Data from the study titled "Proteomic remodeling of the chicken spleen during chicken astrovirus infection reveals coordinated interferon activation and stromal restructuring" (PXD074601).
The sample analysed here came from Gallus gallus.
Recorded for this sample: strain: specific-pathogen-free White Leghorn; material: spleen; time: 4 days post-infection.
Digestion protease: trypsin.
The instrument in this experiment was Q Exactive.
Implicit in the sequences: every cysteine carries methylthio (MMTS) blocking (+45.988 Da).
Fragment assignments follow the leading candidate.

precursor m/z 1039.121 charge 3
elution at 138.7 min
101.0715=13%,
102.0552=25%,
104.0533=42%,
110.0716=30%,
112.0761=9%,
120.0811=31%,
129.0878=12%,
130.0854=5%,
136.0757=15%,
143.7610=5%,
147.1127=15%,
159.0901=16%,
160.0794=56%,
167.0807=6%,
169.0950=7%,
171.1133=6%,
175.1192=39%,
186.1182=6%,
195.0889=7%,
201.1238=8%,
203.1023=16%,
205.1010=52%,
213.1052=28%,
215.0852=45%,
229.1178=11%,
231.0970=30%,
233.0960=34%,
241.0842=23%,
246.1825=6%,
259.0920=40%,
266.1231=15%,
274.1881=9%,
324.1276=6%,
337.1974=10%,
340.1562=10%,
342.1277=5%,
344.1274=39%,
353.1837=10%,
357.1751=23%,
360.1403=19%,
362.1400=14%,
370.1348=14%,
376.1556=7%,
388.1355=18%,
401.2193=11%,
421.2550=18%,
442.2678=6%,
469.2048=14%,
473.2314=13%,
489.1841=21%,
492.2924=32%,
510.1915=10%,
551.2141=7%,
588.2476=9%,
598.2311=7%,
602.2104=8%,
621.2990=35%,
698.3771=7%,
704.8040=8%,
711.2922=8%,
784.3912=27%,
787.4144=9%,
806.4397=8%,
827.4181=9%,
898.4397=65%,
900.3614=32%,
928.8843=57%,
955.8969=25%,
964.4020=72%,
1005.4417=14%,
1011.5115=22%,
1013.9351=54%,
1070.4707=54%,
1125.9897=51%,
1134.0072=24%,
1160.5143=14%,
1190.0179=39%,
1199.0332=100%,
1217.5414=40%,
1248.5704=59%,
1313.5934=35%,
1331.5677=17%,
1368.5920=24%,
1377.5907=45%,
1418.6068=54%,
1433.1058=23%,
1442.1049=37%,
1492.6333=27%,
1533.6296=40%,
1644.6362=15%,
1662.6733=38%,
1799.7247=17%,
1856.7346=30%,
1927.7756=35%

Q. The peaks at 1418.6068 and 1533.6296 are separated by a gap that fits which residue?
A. Difference 115.0228, in line with aspartate (D) (residue mass 115.0269).

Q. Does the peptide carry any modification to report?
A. The answer is no.

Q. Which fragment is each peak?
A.
- 101.0715: immonium Q
- 102.0552: immonium E
- 104.0533: immonium M
- 110.0716: immonium H
- 120.0811: immonium F
- 136.0757: immonium Y
- 171.1133: internal VA
- 175.1192: y(1)
- 201.1238: internal EV-28
- 203.1023: internal TE-28
- 205.1010: a(2)
- 215.0852: b(2)-18
- 229.1178: internal EV
- 231.0970: internal TE
- 233.0960: b(2)
- 259.0920: internal EE
- 266.1231: internal AGH
- 274.1881: y(2)
- 324.1276: internal GHE
- 342.1277: internal TEE-18
- 344.1274: b(3)-18
- 357.1751: internal VEQ
- 360.1403: internal TEE
- 362.1400: b(3)
- 421.2550: y(3)
- 492.2924: y(4)
- 602.2104: b(5)-18
- 784.3912: y(6)
- 898.4397: y(7)
- 900.3614: y(15)(2+)
- 928.8843: y(16)(2+)
- 955.8969: y(17)-17(2+)
- 964.4020: y(17)(2+)
- 1005.4417: y(18)-17(2+)
- 1011.5115: y(8)
- 1013.9351: y(18)(2+)
- 1070.4707: y(19)(2+)
- 1125.9897: y(20)-17(2+)
- 1160.5143: y(9)
- 1190.0179: y(21)-18(2+)
- 1199.0332: y(21)(2+)
- 1217.5414: y(10)
- 1248.5704: y(22)(2+)
- 1313.5934: y(11)-18
- 1331.5677: y(11)
- 1368.5920: y(24)-18(2+)
- 1377.5907: y(24)(2+)
- 1418.6068: y(12)
- 1433.1058: y(25)-18(2+)
- 1442.1049: y(25)(2+)
- 1492.6333: y(26)(2+)
- 1533.6296: y(13)
- 1644.6362: y(14)-18
- 1662.6733: y(14)
- 1799.7247: y(15)
- 1856.7346: y(16)
- 1927.7756: y(17)

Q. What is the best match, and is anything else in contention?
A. MTEEEVEQLVAGHEDSNGCINYEAFVR
ID confidence: 99%
Alternative assignments: none close

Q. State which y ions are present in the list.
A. y1, y2, y3, y4, y6, y7, y8, y9, y10, y11, y12, y13, y14, y15, y16, y17, y18, y19, y21, y22, y24, y25 and y26.

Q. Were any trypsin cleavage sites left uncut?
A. Count: 0.